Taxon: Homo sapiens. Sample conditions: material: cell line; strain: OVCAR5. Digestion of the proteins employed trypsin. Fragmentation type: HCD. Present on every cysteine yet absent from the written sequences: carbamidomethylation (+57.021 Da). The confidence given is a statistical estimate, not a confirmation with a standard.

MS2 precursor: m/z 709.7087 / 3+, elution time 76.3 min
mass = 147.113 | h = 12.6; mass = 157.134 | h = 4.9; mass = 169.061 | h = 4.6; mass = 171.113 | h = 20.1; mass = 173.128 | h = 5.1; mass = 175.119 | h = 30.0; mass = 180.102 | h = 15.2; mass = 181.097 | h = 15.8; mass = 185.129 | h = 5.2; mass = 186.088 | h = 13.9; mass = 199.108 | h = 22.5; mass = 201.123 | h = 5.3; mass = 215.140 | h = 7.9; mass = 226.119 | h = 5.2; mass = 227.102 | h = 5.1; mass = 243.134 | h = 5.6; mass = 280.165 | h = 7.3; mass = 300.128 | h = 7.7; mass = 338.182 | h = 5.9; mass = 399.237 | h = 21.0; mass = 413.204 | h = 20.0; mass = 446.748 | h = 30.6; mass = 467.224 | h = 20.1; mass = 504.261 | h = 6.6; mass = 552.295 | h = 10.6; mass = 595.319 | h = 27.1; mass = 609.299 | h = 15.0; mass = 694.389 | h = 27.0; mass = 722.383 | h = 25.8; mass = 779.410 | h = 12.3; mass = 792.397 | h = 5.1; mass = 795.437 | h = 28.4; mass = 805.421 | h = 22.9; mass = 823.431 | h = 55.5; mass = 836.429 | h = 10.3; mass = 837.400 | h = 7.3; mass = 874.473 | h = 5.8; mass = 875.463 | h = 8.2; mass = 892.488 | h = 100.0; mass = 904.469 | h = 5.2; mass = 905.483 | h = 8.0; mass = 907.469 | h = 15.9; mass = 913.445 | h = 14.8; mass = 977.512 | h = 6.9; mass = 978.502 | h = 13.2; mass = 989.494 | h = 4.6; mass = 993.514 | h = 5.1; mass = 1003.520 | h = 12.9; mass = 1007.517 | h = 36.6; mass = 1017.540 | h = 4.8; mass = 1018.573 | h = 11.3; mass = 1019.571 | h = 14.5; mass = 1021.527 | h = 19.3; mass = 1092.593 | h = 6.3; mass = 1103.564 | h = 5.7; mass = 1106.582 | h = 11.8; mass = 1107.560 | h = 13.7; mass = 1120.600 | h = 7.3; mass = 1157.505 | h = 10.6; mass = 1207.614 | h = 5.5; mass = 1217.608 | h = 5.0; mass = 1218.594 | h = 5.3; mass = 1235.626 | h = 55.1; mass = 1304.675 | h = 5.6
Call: LERPPETPTVDPTVKYER, probability 99%
Modifications: none
Elemental formula: C94H151N25O31
Calculated monoisotopic mass: 2126.1008 Da
Precursor mass error: +1.6 ppm
Neutral mass: 2126.104 Da
Residues the ladder does not order: L1-E2, P4-E6, P8-T9, Y16-E17
Annotated peaks: 892.488 y7+; 823.431 b7+; 1235.626 b11+; 1007.517 y8+; 446.748 y7++; 175.119 y1+; 795.437 y6+; 595.319 y4+; 694.389 y5+; 722.383 b6+; 805.421 b7-H2O+; 199.108 internal TP; 399.237 b3+; 467.224 y3+; 171.113 internal TP-CO; 413.204 internal PTVD; 1021.527 b9+; 181.097 internal TP-H2O; 1003.520 b9-H2O+; 1106.582 y9+; 552.295 b10-NH3++; 875.463 y7-NH3+; 215.140 a2+; 1120.600 b10+; 504.261 y8++; 874.473 y7-H2O+; 1103.564 b10-NH3+; 243.134 b2+; 1304.675 y11+; 201.123 internal TV; 1218.594 b11-NH3+; 227.102 internal PE; 173.128 internal TV-CO; 1217.608 b11-H2O+